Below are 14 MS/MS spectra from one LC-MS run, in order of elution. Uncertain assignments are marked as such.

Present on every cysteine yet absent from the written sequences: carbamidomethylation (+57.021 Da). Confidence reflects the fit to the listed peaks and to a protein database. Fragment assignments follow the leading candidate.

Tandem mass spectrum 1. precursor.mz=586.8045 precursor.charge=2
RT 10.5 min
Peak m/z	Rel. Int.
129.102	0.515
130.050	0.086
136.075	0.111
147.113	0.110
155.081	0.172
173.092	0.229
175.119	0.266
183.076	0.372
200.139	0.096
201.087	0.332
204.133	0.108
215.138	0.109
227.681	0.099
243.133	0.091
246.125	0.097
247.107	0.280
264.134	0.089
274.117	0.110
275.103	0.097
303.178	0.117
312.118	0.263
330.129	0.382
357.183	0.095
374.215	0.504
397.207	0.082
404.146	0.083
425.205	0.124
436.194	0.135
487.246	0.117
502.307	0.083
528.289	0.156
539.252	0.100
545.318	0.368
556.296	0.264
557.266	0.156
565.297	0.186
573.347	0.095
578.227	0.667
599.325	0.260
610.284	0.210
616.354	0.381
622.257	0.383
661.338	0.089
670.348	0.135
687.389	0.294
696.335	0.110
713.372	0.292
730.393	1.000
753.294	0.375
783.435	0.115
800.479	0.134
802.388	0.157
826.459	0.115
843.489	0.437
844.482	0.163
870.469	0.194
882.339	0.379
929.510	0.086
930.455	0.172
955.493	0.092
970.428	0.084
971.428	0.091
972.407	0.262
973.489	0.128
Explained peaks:
730.393  y6
374.215  y3
843.489  y7
330.129  b3
616.354  y5
183.076  b2-H2O
545.318  y4
201.087  b2
713.372  y6-NH3
175.119  y1
312.118  b3-H2O
599.325  y5-NH3
173.092  a2
610.284  b6-H2O
557.266  b5
528.289  y4-NH3
425.205  b4-H2O
303.178  y2
826.459  y7-NH3
215.138  internal EL-CO
539.252  b5-H2O
357.183  y3-NH3
955.493  y8-NH3
243.133  internal EL
First choice: EAELNAK[Carbamyl]AQR, fairly high
Modified residues: carbamylation on K7; Formula: C47H81N17O18; Calculated monoisotopic mass: 1171.5945 Da; Backbone bonds with an ion: 8 of 9; Measured neutral mass: 1171.594 Da

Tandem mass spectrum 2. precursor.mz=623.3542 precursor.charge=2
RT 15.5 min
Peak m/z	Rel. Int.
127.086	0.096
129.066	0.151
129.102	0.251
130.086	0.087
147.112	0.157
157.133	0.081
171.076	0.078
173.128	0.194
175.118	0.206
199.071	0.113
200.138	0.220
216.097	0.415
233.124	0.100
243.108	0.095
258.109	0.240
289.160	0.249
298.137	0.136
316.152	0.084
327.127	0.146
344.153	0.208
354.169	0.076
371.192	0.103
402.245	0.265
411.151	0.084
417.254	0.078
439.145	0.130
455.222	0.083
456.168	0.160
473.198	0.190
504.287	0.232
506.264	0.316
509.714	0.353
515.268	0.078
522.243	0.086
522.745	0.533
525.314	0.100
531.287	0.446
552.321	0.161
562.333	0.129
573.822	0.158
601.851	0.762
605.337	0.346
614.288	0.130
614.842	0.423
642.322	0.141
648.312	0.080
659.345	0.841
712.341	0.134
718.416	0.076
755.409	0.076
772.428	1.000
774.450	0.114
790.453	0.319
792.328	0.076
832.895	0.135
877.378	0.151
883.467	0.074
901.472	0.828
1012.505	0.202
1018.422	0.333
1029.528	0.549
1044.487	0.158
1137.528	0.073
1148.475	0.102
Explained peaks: none
First choice: unknown
Measured neutral mass: 1244.694 Da

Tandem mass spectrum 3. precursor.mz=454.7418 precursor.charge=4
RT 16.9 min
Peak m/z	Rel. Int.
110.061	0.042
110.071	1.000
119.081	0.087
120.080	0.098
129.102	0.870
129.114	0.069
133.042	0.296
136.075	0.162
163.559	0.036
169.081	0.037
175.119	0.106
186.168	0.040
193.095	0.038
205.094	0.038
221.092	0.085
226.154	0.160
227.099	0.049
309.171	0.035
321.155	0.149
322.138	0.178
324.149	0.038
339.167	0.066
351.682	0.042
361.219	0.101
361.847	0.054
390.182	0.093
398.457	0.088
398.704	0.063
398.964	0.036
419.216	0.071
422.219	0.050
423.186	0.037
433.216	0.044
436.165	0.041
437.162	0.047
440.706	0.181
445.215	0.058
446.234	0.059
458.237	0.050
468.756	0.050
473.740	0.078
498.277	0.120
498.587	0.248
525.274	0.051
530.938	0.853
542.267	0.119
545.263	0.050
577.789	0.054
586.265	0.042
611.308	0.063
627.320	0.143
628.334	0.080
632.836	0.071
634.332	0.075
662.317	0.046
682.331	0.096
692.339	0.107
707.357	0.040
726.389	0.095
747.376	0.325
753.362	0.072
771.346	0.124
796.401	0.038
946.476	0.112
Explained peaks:
110.071  Imm-H
530.938  y14+++
747.376  y13++
498.587  y13+++
136.075  Imm-Y
226.154  b2
627.320  y5
498.277  y4
542.267  y9++
946.476  y8
175.119  y1
361.219  y3
726.389  y6
398.457  y14++++
221.092  internal GY
473.740  y8++
634.332  y11++
129.114  Imm-R
398.704  y14++++ iso1
577.789  y10++
361.847  y9+++
193.095  internal GY-CO
First choice: PKPPEIAHGYVEHSVR, high
Modified residues: none; Formula: C82H126N24O23; Calculated monoisotopic mass: 1814.9428 Da; Backbone bonds with an ion: 11 of 15; Measured neutral mass: 1814.938 Da; Termini: one end was not made by the enzyme

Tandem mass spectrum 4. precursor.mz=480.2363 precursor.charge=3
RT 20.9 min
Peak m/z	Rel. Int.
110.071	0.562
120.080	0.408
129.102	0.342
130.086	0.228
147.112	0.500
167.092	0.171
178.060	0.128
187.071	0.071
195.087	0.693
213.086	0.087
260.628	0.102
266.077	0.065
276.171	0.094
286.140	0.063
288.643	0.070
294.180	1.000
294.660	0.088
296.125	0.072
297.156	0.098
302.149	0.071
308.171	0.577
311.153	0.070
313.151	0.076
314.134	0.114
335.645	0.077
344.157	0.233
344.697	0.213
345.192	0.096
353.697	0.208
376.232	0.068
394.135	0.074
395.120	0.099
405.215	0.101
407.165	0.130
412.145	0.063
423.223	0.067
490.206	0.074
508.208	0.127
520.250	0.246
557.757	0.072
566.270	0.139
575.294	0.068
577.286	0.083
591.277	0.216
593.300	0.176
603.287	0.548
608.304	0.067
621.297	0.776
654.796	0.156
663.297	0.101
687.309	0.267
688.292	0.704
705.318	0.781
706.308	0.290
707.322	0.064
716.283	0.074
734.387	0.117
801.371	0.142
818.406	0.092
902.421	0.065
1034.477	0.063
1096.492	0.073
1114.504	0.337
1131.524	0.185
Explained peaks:
294.180  y2
705.318  y6
621.297  b6
688.292  y6-NH3
195.087  internal GH
308.171  b3
110.071  Imm-H
603.287  b6-H2O
147.112  y1
120.080  Imm-F
129.102  y1-H2O
1114.504  y10-NH3
687.309  y6-H2O
520.250  b5
344.157  y6-H2O++
130.086  y1-NH3
591.277  y5-NH3
1131.524  y10
593.300  a6
167.092  internal GH-CO
654.796  y12-NH3++
801.371  y7-NH3
566.270  y10++
407.165  internal GHPD
734.387  b7
314.134  internal PDT
260.628  b5++
405.215  y3-H2O
276.171  y2-H2O
818.406  y7
213.086  internal PD
296.125  internal PDT-H2O
557.757  y10-NH3++
302.149  b6-H2O++
187.071  internal GE
311.153  b6++
423.223  y3
608.304  y5
902.421  y8-NH3
412.145  internal N[Ammonia-loss]QGE
1034.477  y9
First choice: LGHPDTLN[Ammonia-loss]QGEFK, medium
Measured neutral mass: 1437.687 Da

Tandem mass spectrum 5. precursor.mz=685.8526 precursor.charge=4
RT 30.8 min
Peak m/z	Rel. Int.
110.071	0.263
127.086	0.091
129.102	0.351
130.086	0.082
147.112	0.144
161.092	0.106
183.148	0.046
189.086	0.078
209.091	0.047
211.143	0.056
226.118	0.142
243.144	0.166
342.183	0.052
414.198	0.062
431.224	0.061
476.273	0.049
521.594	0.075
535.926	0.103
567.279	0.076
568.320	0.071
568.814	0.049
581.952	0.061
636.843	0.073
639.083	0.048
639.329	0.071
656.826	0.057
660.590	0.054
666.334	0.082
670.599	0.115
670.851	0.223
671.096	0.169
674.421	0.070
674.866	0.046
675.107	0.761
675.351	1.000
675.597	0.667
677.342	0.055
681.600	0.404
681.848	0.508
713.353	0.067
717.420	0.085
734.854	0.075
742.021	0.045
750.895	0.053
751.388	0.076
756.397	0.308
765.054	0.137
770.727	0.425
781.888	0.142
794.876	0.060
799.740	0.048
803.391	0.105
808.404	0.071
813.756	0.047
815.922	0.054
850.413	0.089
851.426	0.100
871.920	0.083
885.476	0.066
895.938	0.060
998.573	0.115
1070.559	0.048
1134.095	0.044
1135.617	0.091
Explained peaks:
681.848  prec-NH3++++ iso1
770.727  y19+++
681.600  prec-NH3++++
129.102  y1-H2O
110.071  Imm-H
147.112  y1
998.573  b9
161.092  a2
803.391  y13++
535.926  y13+++
851.426  y21+++
1135.617  b10
717.420  y6
871.920  y14++
130.086  y1-NH3
189.086  b2
734.854  y12++
636.843  b11++
568.320  b10++
808.404  b21+++
885.476  b8
414.198  b4-NH3
431.224  b4
794.876  y13-NH3++
660.590  y22++++
750.895  b13++
342.183  internal PLM
476.273  y8++
First choice: TSNKPLMIIHHLDECPHSQALK[Carbamyl]K, medium
Measured neutral mass: 2739.381 Da

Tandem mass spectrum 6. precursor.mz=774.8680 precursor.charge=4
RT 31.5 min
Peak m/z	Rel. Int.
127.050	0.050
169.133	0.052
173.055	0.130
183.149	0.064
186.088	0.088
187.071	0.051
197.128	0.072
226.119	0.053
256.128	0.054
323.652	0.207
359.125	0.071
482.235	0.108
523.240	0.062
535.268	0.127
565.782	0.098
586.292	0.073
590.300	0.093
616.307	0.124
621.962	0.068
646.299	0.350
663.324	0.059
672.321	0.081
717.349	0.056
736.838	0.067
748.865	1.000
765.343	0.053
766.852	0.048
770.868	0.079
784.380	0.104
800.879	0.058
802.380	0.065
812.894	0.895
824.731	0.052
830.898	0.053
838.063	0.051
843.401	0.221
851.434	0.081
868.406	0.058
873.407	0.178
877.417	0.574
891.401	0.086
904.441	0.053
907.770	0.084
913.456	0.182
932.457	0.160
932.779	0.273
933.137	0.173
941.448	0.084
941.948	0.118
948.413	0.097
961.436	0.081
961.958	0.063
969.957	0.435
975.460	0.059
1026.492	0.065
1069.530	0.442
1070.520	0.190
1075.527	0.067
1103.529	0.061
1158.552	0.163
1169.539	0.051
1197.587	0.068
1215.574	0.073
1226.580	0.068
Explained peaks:
748.865  y15++
812.894  y17++
877.417  y18++
969.957  y20++
646.299  y6
843.401  y26+++
323.652  y6++
913.456  y9
1158.552  b12
932.457  y29+++
173.055  b2
941.948  y19++ iso1
784.380  y16++
948.413  b10
590.300  internal PIGHQG
186.088  internal QG
891.401  b9
941.448  y19++
672.321  b14++
961.436  y20-NH3++
1215.574  b13
359.125  b4
736.838  b15++
1026.492  y21++
523.240  b11++
1103.529  y23++
975.460  y30+++
663.324  b14-H2O++
800.879  b17++
868.406  y18-H2O++
765.343  b16++
187.071  internal EG
1169.539  b25++
First choice: GDEGPIGHQGPIGQEGAP[Oxidation]GRP[Oxidation]GSPGLP[Oxidation]GMP[Oxidation]GR, low or GDEGPIGHQGPIGQEGAP[Oxidation]GRP[Oxidation]GSPGLPGM[Oxidation]P[Oxidation]GR, very low or GDEGPIGHQGPIGQEGAP[Oxidation]GRP[Oxidation]GSPGLP[Oxidation]GM[Oxidation]PGR, very low
Same sequence; the site is what is uncertain.
Measured neutral mass: 3095.443 Da

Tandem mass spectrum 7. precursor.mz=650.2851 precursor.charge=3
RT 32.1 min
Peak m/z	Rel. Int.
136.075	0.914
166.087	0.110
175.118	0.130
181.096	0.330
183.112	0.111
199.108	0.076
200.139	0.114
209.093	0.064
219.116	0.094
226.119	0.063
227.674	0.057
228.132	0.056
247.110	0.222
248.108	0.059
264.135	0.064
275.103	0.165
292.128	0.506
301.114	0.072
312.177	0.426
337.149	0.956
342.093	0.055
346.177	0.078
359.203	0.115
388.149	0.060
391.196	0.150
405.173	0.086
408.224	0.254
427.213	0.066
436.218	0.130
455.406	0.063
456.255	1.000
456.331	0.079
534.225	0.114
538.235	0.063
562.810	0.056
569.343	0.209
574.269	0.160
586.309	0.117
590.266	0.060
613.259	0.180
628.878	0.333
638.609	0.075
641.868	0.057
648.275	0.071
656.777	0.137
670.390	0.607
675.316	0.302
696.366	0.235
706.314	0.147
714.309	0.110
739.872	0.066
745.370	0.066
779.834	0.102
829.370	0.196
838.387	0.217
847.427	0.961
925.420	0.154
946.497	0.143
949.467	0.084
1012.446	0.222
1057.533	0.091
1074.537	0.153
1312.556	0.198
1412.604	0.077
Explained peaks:
136.075  Imm-Y
292.128  b2
312.177  y2
675.316  y5
1012.446  y8
838.387  y6
1312.556  y11
829.370  y14++
275.103  b2-NH3
574.269  y4
925.420  y7
391.196  b3
706.314  y12++
656.777  y11++
175.118  y1
779.834  y13++
346.177  internal VM[Oxidation]V
301.114  internal N[Deamidated]GQ
648.275  y11-NH3++
427.213  y3
264.135  a2
538.235  b4
590.266  y10-H2O++
388.149  internal N[Deamidated]GQS
First choice: YQVM[Oxidation]VN[Deamidated]GQSSYTFDHR, fairly high
Modified residues: oxidation on M4 and deamidation on N6; Formula: C84H121N23O29S; Calculated monoisotopic mass: 1947.8421 Da; Backbone bonds with an ion: 12 of 15; Measured neutral mass: 1947.833 Da

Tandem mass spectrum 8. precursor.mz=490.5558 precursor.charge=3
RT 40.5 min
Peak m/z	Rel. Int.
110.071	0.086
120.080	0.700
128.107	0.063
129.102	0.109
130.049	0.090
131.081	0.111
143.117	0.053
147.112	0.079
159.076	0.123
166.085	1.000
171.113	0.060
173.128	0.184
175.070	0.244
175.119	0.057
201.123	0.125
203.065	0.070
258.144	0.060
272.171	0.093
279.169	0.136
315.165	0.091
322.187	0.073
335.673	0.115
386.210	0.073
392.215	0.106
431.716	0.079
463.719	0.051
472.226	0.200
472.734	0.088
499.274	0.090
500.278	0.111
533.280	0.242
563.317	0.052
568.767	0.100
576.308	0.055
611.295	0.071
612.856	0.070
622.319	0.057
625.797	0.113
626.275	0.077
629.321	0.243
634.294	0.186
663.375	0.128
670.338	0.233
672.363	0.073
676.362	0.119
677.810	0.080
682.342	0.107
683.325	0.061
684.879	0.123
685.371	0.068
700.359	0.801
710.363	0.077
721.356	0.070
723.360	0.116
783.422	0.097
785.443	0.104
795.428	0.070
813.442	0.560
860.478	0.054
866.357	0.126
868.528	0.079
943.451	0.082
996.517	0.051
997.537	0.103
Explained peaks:
120.080  Imm-F
175.070  a2
533.280  y4
670.338  y5
472.226  y7++
634.294  y10++
335.673  y5++
392.215  y6++
568.767  y9-NH3++
783.422  y6
272.171  y2
110.071  Imm-H
943.451  y7
677.810  y11++
386.210  y3
203.065  b2
175.119  y1
463.719  y7-NH3++
First choice: DSNN[Ammonia-loss]LCLHFNPR, low or DSN[Ammonia-loss]NLCLHFNPR, very low
Same sequence; the site is what is uncertain.
Measured neutral mass: 1468.646 Da

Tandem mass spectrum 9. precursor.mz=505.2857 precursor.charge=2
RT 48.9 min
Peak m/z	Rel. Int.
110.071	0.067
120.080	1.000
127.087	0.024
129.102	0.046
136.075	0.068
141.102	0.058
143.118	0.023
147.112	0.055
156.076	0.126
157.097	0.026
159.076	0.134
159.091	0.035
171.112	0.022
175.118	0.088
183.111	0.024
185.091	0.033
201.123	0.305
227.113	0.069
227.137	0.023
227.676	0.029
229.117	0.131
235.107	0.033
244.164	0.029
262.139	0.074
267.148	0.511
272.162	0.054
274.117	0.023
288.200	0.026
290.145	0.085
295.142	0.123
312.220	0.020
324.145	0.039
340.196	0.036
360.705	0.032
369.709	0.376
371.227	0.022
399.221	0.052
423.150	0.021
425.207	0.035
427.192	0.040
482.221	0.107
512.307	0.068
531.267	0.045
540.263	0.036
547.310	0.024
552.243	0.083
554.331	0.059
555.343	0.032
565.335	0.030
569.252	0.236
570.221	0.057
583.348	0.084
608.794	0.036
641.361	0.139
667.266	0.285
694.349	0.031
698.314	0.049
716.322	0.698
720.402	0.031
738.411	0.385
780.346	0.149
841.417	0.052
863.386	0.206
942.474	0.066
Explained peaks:
738.411  y7
369.709  y7++
641.361  y6
159.076  b2
156.076  y1
227.113  y2
512.307  internal PSTLL
110.071  Imm-H
554.331  y5
272.162  b3
399.221  internal LPST
340.196  y3
360.705  y7-H2O++
720.402  y7-H2O
244.164  a3
First choice: TGLPSTLLAH, high
Modified residues: none; Formula: C45H76N12O14; Calculated monoisotopic mass: 1008.5604 Da; Backbone bonds with an ion: 7 of 9; Measured neutral mass: 1008.557 Da; Termini: one end was not made by the enzyme

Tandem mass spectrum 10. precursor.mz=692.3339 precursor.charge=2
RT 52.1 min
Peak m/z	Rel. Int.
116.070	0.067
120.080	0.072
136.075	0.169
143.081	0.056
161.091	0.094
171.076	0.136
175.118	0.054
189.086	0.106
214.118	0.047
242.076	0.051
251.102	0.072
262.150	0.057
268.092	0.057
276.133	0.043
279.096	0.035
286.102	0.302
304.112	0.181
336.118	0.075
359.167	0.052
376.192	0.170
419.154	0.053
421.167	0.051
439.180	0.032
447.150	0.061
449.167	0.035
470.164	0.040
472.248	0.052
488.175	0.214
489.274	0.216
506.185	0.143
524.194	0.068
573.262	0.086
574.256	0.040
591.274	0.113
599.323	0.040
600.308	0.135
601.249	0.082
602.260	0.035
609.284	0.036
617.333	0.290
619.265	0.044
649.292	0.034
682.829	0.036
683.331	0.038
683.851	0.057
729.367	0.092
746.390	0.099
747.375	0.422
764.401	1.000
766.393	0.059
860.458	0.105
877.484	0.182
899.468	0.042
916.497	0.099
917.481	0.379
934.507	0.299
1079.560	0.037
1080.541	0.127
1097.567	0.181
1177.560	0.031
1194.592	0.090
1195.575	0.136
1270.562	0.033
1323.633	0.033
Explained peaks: none
First choice: none found
Measured neutral mass: 1382.653 Da

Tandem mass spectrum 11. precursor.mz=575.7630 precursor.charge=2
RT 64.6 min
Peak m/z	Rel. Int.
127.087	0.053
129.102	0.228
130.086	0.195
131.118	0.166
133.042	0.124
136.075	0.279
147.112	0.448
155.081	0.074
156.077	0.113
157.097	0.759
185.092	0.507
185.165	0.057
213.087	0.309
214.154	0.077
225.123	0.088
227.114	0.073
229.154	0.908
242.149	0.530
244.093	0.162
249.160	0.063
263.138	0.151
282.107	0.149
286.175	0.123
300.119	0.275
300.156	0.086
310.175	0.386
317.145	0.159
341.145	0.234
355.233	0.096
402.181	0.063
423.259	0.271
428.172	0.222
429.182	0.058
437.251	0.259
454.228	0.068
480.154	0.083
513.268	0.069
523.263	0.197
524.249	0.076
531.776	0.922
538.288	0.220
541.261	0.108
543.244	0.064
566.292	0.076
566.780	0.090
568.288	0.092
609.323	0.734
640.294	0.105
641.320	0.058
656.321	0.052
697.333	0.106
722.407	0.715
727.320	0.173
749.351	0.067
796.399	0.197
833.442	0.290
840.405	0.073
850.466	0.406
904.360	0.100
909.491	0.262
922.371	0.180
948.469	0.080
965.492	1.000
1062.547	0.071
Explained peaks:
229.154  y2
242.149  b3
922.371  b10
133.042  Imm-C(cam)
286.175  y3
904.360  b10-H2O
214.154  a3
749.351  y8
402.181  b4
First choice: AGICFGDSGGPL, medium
Measured neutral mass: 1149.511 Da

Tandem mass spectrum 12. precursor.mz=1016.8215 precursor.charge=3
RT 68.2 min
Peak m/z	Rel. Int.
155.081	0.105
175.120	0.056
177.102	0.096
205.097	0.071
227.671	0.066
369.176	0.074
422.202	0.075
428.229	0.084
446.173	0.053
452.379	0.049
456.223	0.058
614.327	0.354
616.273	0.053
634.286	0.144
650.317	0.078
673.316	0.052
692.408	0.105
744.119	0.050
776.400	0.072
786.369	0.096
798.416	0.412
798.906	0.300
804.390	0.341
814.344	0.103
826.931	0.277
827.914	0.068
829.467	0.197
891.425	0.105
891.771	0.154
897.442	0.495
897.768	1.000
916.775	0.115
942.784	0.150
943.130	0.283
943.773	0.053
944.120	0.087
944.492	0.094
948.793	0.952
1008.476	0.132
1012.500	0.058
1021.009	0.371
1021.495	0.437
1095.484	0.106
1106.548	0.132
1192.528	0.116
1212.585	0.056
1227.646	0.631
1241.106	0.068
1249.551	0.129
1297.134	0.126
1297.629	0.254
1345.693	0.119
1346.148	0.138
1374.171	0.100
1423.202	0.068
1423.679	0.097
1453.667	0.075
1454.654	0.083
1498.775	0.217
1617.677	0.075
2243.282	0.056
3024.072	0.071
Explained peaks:
948.793  y29+++
1227.646  y11
798.416  y15++
1021.009  y20++
614.327  y11++
826.931  y16++
1297.629  y26++ iso1
1498.775  y14
829.467  y7
1008.476  b11
1297.134  y26++
692.408  y6
1374.171  y28++
177.102  a2
944.492  y8
428.229  a5
1453.667  b16
422.202  internal PGPP[Oxidation]G
369.176  internal PP[Oxidation]GT
205.097  b2
456.223  b5
1012.500  y20-NH3++
175.120  y1
446.173  internal P[Oxidation]GSMG
First choice: GFPGPP[Oxidation]GPDGLP[Oxidation]GSMGPP[Oxidation]GTPSVDHGFLVTR, very low
Measured neutral mass: 3047.443 Da

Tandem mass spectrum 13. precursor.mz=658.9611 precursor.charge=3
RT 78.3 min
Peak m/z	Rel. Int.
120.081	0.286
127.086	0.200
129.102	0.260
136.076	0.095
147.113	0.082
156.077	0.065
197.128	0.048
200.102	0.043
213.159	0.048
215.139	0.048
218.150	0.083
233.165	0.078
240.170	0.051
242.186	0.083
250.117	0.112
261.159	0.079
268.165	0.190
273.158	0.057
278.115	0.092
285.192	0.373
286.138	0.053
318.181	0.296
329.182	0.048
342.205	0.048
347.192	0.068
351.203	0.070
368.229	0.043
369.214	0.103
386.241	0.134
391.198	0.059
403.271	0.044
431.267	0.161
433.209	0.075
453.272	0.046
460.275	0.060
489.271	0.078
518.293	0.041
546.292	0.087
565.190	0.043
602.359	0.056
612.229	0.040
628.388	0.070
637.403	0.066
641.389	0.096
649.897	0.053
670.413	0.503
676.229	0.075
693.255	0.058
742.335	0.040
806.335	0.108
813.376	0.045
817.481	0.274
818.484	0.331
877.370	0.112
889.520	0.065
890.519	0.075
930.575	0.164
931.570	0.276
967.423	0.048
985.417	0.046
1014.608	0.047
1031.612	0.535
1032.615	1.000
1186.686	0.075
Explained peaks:
250.117  a2
877.370  y7
806.335  y6
136.076  Imm-Y
278.115  b2
676.229  y5-NH3
156.077  y1
391.198  b3
693.255  y5
967.423  b8-H2O
985.417  b8
813.376  y7-CH4SO
565.190  y4
742.335  y6-CH4SO
First choice: NYISQYSEIAIQMM[Oxidation]MH, very low or NYISQYSEIAIQMMM[Oxidation]H, very low or NYISQYSEIAIQM[Oxidation]MMH, very low
Same sequence; the site is what is uncertain.
Measured neutral mass: 1973.861 Da

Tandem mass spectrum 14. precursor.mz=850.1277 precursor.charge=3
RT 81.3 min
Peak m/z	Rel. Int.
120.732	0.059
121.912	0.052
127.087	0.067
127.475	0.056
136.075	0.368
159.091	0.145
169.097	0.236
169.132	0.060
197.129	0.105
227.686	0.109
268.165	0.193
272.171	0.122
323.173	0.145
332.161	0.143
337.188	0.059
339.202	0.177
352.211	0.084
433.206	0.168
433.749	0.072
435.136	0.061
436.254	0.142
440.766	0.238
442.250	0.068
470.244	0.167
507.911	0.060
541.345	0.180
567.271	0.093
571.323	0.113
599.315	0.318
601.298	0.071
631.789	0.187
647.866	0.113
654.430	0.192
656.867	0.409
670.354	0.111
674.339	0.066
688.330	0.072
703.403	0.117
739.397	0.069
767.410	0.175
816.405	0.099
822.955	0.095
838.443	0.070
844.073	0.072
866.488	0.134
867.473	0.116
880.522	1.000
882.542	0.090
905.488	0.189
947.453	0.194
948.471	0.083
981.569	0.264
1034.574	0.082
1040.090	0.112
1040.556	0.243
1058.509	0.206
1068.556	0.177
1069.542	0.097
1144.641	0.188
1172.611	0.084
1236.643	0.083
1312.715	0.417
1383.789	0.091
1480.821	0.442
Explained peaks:
880.522  y8
1480.821  y14
1312.715  y12
656.867  y12++
136.075  Imm-Y
599.315  internal PGPALY
981.569  y9
1040.556  a11
440.766  y8++
169.097  internal AP
268.165  internal PVA
654.430  y6
905.488  b10
1144.641  y10
541.345  y5
339.202  internal GPAL
1068.556  b11
433.206  internal PAYT
470.244  b5
323.173  internal APGP
332.161  internal YPA
436.254  internal PGPAL
272.171  y2
647.866  y12-H2O++
197.129  internal PV
1236.643  b13
601.298  internal PAPAYT
442.250  a5
169.132  internal PV-CO
337.188  internal PAPA
First choice: AMPVAPGPALYPAPAYTPELGLVPR, fairly high
Modified residues: none; Formula: C120H186N28O31S; Calculated monoisotopic mass: 2547.3560 Da; Backbone bonds with an ion: 10 of 24; Measured neutral mass: 2547.361 Da; Termini: one end was not made by the enzyme

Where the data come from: The analysed material came from Homo sapiens. Sample conditions: material: colon biopsy tissue; clinical group: severe ulcerative colitis; treatment: none (no infliximab history). The peptides result from digestion with trypsin. The fragmentation method was HCD, and the measurements were made on Orbitrap Exploris 480.